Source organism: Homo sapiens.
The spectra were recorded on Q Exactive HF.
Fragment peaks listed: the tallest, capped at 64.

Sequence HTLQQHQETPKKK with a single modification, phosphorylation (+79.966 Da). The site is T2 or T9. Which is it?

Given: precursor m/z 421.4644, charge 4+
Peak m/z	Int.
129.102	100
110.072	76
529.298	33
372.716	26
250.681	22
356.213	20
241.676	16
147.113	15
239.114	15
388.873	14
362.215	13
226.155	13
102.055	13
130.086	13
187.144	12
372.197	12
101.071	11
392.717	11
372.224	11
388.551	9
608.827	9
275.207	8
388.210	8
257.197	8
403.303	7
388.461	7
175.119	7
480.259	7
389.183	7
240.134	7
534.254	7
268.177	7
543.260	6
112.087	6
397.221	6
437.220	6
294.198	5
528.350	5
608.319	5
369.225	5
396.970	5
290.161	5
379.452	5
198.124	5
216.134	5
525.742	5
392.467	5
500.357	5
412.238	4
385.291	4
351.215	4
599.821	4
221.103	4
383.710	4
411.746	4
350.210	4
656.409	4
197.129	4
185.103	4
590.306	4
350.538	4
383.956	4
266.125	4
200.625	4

With the modification on T9 there is a fit to b2 at 239.114, b7(2+) at 437.220 and b4 at 480.259; with it on T2 there is not. The site of modification is T9; the peptide is HTLQQHQET(ph)PKKK.

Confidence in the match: secure, 99%
Assignments:
  147.113 y1
  275.207 y2
  403.303 y3
  500.357 y4
  250.681 y4(2+)
  239.114 b2
  480.259 b4
  608.319 b5
  437.220 b7(2+)
  129.102 y1-18
  130.086 y1-17
  257.197 y2-18
  385.291 y3-18
  221.103 b2-18
  590.306 b5-18
  543.260 b9-98(2+)
  396.970 p-98(4+)
  101.071 Q immonium
  102.055 E immonium
  110.072 H immonium
  397.221 p-98(4+) 13C